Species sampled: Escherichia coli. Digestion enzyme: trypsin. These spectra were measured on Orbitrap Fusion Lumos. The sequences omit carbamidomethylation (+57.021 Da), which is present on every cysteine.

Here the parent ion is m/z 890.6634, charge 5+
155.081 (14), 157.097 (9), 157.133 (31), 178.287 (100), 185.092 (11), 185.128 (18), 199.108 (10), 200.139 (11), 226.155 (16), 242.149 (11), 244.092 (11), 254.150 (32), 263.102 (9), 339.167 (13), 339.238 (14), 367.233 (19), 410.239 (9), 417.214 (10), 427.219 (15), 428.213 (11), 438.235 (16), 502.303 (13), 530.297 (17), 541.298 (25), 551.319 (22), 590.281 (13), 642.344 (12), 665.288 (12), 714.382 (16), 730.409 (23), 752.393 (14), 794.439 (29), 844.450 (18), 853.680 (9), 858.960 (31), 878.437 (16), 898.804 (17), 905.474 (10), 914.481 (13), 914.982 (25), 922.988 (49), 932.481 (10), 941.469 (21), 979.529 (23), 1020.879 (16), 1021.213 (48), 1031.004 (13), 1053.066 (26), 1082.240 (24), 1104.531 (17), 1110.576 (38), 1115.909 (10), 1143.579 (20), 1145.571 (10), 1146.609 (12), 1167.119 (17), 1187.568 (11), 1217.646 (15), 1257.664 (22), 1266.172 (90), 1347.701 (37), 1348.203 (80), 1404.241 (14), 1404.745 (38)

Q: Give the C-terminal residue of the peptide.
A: K (lysine).

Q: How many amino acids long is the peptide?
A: It contains 40 residues.

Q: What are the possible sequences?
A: AIENLTQGNYTPSPGVIYPTLDFLQEQSLITIREEEGGKK
Match probability: 0.99
Could also be: -

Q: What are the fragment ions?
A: {"932.481": "y8+", "1146.609": "y10+ +TI", "730.409": "y13++ +SLI", "794.439": "y14++ +Q", "858.960": "y15++ +E", "922.988": "y16++ +Q", "979.529": "y17++ +L", "1053.066": "y18++ +F", "1110.576": "y19++ +D", "1167.119": "y20++ +L", "1217.646": "y21++ +T", "1266.172": "y22++ +P", "844.450": "y22+++", "1347.701": "y23++ +Y", "898.804": "y23+++", "1404.241": "y24++ +I", "1020.879": "y27+++ +PGV", "1082.240": "y29+++ +PS", "185.128": "b2+ +AI", "428.213": "b4+ +EN", "541.298": "b5+ +L", "642.344": "b6+ +T", "941.469": "b9+ +QGN", "1104.531": "b10+ +Y", "1257.664": "y22-NH3++", "752.393": "b7-H2O+", "1187.568": "b11-H2O+", "157.133": "a2+", "155.081": "internal-PG", "157.097": "internal-GV", "185.092": "internal-PS", "199.108": "internal-TP", "242.149": "internal-LQ", "244.092": "internal-EN", "254.150": "internal-PGV", "263.102": "internal-DF", "339.167": "internal-PSPG", "367.233": "internal-PGVI", "427.219": "internal-PTLD", "438.235": "internal-PSPGV", "530.297": "internal-PGVIY", "551.319": "internal-PSPGVI", "1021.213": "y27+++ M+1", "1348.203": "y23++ M+1", "1404.745": "y24++ M+1"}

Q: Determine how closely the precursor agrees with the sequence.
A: Theoretical m/z 890.6623; mass error +1.2 ppm.

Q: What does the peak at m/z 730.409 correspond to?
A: The signal at m/z 730.409 corresponds to y13++, namely the last 13 residues (SLITIREEEGGKK), charge 2+.

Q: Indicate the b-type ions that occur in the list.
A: b2, b4, b5, b6, b9 and b10.